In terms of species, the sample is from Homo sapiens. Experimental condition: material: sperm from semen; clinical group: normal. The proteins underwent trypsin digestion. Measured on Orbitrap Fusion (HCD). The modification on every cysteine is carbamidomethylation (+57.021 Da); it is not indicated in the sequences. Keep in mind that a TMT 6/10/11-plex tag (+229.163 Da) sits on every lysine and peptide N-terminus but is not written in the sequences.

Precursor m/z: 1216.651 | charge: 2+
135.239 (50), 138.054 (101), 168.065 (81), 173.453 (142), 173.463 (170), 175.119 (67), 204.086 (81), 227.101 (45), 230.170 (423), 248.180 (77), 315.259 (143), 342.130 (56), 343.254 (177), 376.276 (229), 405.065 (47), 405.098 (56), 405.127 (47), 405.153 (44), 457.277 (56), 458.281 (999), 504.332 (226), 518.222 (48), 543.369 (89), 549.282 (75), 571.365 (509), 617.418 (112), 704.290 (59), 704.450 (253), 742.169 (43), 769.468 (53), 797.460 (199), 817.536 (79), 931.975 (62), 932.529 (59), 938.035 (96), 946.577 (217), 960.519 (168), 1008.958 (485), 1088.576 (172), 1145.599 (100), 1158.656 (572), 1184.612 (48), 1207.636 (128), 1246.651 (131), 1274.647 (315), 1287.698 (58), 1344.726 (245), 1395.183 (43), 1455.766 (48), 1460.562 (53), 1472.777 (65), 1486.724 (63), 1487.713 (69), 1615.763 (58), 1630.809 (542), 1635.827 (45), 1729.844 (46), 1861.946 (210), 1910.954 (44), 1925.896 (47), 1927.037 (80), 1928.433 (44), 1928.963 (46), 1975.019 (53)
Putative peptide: IDLPEYQGEPDEISIQK (secure)
Mods: only the fixed ones | Calculated mass: 2431.2888 Da | Share of listed intensity explained: 70% | Cleavages seen: 14 of 16 | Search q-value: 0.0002 | Protein: Inosine triphosphate pyrophosphatase (ITPA, Q9BY32) | Protein positions: 40-56 | Organism: Homo sapiens | Observed mass: 2431.287 Da | Order not fixed by the main ion series: P4-E5, P10-D11
Annotation: PE internal (227.101), whole tag (230.170), a1 (315.259), EPD internal (342.130), b1 (343.254), y1 (376.276), b2 (458.281), y2 (504.332), PEYQ internal (518.222), a3 (543.369), b3 (571.365), y3 (617.418), PEYQGE internal (704.290), y4 (704.450), a5 (769.468), b5 (797.460), y5 (817.536), a6 (932.529), y6 (946.577), b6 (960.519), b7 (1088.576), b8 (1145.599), y8 (1158.656), prec-H2O^2 (1207.636), a9 (1246.651), b9 (1274.647), y9 (1287.698), y10 (1344.726), y11 (1472.777), b11 (1486.724), b12 (1615.763), y12 (1635.827), y14 (1861.946), b15-H2O (1910.954), b15 (1928.963), y15 (1975.019)